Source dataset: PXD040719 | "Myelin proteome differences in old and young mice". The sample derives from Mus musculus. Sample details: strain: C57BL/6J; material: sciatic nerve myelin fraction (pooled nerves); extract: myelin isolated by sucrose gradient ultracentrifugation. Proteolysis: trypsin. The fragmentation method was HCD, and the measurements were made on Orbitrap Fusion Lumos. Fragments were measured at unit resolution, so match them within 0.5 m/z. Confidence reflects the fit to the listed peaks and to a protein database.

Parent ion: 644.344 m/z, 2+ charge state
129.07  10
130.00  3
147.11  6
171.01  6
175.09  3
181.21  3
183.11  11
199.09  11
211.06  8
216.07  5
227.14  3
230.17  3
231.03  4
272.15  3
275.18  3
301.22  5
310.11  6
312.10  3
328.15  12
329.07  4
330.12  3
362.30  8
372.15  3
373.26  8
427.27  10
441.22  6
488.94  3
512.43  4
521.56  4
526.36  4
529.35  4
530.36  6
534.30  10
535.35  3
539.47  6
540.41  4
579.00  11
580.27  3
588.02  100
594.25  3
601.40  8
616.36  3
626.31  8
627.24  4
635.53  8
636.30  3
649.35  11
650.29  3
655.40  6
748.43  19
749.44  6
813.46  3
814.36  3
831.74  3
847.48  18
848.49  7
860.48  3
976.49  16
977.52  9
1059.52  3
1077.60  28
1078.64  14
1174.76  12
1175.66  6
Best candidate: IPTEVVDGDSKK
Confidence: 99%
Modifications: none | Theoretical neutral mass: 1286.6718 Da | Explained intensity: 67% | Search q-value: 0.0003 | Taxon: Mus musculus | Residues the ladder does not order: G8-D9
Peak annotations:
129.07 y(1)-H2O
147.11 y(1)
183.11 a(2)
211.06 b(2)
275.18 y(2)
312.10 b(3)
362.30 y(3)
441.22 b(4)
488.94 y(9)(2+)
512.43 a(5)
534.30 y(5)
535.35 y(5) isotope
539.47 y(10)(2+)
579.00 y(11)-H2O(2+)
588.02 y(11)(2+)
635.53 prec-H2O(2+)
649.35 y(6)
650.29 y(6) isotope
748.43 y(7)
749.44 y(7) isotope
847.48 y(8)
848.49 y(8) isotope
976.49 y(9)
977.52 y(9) isotope
1059.52 y(10)-H2O
1077.60 y(10)
1078.64 y(10) isotope
1174.76 y(11)
1175.66 y(11) isotope